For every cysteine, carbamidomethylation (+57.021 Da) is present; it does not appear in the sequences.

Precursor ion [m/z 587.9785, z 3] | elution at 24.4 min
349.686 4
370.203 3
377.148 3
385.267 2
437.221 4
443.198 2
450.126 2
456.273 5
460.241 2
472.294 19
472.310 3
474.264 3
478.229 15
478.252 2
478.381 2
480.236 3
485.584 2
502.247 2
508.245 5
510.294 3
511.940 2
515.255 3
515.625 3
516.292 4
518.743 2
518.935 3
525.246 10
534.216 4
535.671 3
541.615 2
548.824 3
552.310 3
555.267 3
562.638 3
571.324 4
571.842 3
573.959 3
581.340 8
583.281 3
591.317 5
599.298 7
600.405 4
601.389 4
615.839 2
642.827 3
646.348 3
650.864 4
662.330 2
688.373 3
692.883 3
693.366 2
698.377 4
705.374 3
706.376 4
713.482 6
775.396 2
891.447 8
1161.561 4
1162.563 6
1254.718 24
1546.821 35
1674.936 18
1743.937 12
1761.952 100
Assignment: SKYEHQEFLKPSLR
Reliability: probable
Also possible: -
Precursor mass error: -4.1 ppm
Explained intensity: 53%
Ion assignments:
m/z 443.20: b7-NH3++
m/z 472.29: y4
m/z 508.25: b4
m/z 525.25: b8++
m/z 713.48: y6
m/z 1162.56: b9
m/z 1254.72: y10
m/z 1546.82: y12
m/z 1674.94: y13
m/z 1761.95: p

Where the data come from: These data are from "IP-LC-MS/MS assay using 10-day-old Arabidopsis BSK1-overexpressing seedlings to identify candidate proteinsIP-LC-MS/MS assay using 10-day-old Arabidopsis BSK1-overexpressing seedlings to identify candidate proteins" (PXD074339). Origin (species): Arabidopsis thaliana. Sample conditions: material: seedlings; time: 10 days; extract: anti-GFP immunoprecipitation. Protease for the digest: trypsin. Acquired on timsTOF Pro with CID.